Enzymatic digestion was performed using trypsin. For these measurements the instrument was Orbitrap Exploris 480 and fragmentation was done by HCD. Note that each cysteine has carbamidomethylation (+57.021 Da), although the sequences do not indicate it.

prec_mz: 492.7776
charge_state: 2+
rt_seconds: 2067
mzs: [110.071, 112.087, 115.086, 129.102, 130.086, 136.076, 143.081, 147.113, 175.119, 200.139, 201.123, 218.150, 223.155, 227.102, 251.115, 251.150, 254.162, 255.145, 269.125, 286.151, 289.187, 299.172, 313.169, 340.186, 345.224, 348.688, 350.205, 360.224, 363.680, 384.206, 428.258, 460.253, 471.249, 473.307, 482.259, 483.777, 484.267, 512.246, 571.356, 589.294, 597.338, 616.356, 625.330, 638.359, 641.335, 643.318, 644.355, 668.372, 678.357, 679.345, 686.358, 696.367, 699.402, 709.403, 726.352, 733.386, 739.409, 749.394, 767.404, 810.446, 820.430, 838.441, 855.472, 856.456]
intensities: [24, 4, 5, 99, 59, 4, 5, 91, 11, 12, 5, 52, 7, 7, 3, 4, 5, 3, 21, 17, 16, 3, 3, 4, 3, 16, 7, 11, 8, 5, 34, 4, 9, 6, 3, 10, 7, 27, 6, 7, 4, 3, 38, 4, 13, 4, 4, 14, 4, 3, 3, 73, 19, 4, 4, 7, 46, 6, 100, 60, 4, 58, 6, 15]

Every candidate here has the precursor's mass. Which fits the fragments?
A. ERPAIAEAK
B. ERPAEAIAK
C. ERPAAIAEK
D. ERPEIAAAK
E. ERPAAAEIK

D, sequence ERPEIAAAK.

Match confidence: very strong, 99%
What each peak is: Imm-R-NH3 (112.087), internal AA-CO (115.086), y1-H2O (129.102), y1-NH3 (130.086), internal AA (143.081), y1 (147.113), y2-H2O (200.139), y2-NH3 (201.123), y2 (218.150), internal PE (227.102), internal RP (254.162), b2-NH3 (269.125), b2 (286.151), y3 (289.187), b5 2+ (313.169), internal PEI (340.186), b6 2+ (348.688), y7 2+ (350.205), y4 (360.224), b7 2+ (384.206), y8 2+ (428.258), y5 (473.307), internal PEIAA (482.259), precursor-H2O 2+ (483.777), precursor-NH3 2+ (484.267), b4 (512.246), a5 (597.338), b5 (625.330), a6 (668.372), b6-H2O (678.357), b6-NH3 (679.345), b6 (696.367), y7 (699.402), a7 (739.409), b7-H2O (749.394), b7 (767.404), a8 (810.446), b8-H2O (820.430), b8 (838.441)